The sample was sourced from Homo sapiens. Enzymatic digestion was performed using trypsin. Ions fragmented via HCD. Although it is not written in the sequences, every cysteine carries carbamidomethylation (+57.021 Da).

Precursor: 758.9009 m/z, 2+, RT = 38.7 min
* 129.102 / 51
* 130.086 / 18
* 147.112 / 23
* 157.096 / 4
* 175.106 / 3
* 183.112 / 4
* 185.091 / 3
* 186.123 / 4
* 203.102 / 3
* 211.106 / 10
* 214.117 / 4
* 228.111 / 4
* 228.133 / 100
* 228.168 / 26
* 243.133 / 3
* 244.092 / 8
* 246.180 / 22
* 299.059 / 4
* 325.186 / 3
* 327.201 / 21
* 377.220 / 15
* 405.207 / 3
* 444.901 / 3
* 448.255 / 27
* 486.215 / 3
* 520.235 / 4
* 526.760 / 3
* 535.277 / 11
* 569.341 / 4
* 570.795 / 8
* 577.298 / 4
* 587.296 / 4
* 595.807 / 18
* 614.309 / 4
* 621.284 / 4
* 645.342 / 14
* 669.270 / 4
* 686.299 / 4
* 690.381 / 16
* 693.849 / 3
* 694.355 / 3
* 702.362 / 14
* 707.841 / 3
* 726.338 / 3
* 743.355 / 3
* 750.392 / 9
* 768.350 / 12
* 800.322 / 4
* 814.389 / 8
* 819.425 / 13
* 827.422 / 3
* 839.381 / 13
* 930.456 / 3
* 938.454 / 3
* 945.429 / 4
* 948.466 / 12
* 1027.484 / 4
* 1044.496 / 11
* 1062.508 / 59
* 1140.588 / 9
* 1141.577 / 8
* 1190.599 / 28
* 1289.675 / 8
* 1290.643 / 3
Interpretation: INVKNEELEAMVK
Match confidence: secure, 99%
Modifications: none | Chemical formula: C65H113N17O22S | Theoretical neutral mass: 1515.7967 Da | Backbone bonds with an ion: 12 of 12 | Protein: Myosin regulatory light chain 10 (MYL10, Q9BUA6) | Residues: 119-131 | Protein's organism: Homo sapiens | Precursor neutral mass: 1515.787 Da | Residues the ladder does not order: none
Peak identities:
* 129.102 / 51 = y1-H2O
* 130.086 / 18 = y1-NH3
* 147.112 / 23 = y1
* 157.096 / 4 = unknown
* 175.106 / 3 = unknown
* 183.112 / 4 = unknown
* 185.091 / 3 = unknown
* 186.123 / 4 = internal NV-CO
* 203.102 / 3 = unknown
* 211.106 / 10 = b2-NH3
* 214.117 / 4 = internal NV
* 228.111 / 4 = unknown
* 228.133 / 100 = b2
* 228.168 / 26 = y2-H2O
* 243.133 / 3 = internal EL
* 244.092 / 8 = internal NE
* 246.180 / 22 = y2
* 299.059 / 4 = unknown
* 325.186 / 3 = unknown
* 327.201 / 21 = b3
* 377.220 / 15 = y3
* 405.207 / 3 = b7-H2O++
* 444.901 / 3 = unknown
* 448.255 / 27 = y4
* 486.215 / 3 = internal NEEL
* 520.235 / 4 = unknown
* 526.760 / 3 = b9-NH3++
* 535.277 / 11 = b9++
* 569.341 / 4 = b5
* 570.795 / 8 = b10++
* 577.298 / 4 = y5
* 587.296 / 4 = y10-NH3++
* 595.807 / 18 = y10++
* 614.309 / 4 = unknown
* 621.284 / 4 = unknown
* 645.342 / 14 = y11++
* 669.270 / 4 = unknown
* 686.299 / 4 = unknown
* 690.381 / 16 = y6
* 693.849 / 3 = y12-NH3++
* 694.355 / 3 = y12-NH3++ iso1
* 702.362 / 14 = y12++
* 707.841 / 3 = unknown
* 726.338 / 3 = unknown
* 743.355 / 3 = unknown
* 750.392 / 9 = precursor-NH3++
* 768.350 / 12 = unknown
* 800.322 / 4 = unknown
* 814.389 / 8 = unknown
* 819.425 / 13 = y7
* 827.422 / 3 = b7
* 839.381 / 13 = unknown
* 930.456 / 3 = y8-H2O
* 938.454 / 3 = unknown
* 945.429 / 4 = unknown
* 948.466 / 12 = y8
* 1027.484 / 4 = unknown
* 1044.496 / 11 = y9-H2O
* 1062.508 / 59 = y9
* 1140.588 / 9 = b10
* 1141.577 / 8 = unknown
* 1190.599 / 28 = y10
* 1289.675 / 8 = y11
* 1290.643 / 3 = unknown